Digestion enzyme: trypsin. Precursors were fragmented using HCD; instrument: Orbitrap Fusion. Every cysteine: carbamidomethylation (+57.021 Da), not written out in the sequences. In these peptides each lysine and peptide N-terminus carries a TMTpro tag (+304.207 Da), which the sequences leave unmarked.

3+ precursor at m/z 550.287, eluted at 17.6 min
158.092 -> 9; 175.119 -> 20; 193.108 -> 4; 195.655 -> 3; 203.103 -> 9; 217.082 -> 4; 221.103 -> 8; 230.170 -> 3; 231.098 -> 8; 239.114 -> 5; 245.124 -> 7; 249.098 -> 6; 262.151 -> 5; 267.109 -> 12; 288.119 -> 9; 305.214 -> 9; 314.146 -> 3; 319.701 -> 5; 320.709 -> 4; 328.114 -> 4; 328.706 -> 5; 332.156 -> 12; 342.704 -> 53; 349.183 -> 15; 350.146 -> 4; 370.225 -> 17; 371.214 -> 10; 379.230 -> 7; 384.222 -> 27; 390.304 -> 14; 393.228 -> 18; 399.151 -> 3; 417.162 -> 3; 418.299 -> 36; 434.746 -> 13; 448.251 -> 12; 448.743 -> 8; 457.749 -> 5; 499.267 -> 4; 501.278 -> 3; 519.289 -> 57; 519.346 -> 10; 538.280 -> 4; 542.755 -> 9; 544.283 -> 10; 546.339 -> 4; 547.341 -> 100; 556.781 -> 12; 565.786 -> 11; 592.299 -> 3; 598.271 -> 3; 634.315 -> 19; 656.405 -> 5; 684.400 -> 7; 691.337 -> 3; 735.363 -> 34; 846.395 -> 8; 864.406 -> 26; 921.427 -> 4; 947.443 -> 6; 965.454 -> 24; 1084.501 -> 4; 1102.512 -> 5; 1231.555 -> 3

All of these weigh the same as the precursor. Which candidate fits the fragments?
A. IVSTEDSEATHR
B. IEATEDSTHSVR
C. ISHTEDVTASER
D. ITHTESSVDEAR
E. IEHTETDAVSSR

Answer: E
Compare the matched b and y ions: 3 for A, 5 for B, 3 for C, 7 for D and 18 for E.

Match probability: 99%
Identified fragments:
- b_2, 547.34
- y_5, 519.29
- b_3(2+), 342.70
- b_1, 418.30
- y_7, 735.36
- b_4-18(2+), 384.22
- y_8, 864.41
- y_9, 965.45
- y_1, 175.12
- y_6, 634.32
- b_4(2+), 393.23
- y_3, 349.18
- a_1, 390.30
- y_3-17, 332.16
- int(EH), 267.11
- b_7-18(2+), 556.78
- y_4, 448.25
- b_7(2+), 565.79
- a_2, 519.35
- parent-18(3+), 544.28
- tag ion, 305.21
- int(TDA), 288.12
- y_10-18(2+), 542.76
- y_1-17, 158.09
- int(TE-28), 203.10
- int(HT-18), 221.10
- b_5-18(2+), 448.74
- int(TE), 231.10
- y_8-18, 846.40
- b_3, 684.40
- y_2-17, 245.12
- int(EH-18), 249.10
- y_9-18, 947.44
- b_5(2+), 457.75
- int(HT), 239.11
- y_2, 262.15
- y_10, 1102.51
- a_3, 656.41
- b_6-18(2+), 499.27
- y_10-18, 1084.50
- int(TD), 217.08
- b_8-18(2+), 592.30
- y_11, 1231.56
- int(ETDA), 417.16
- y_5-18, 501.28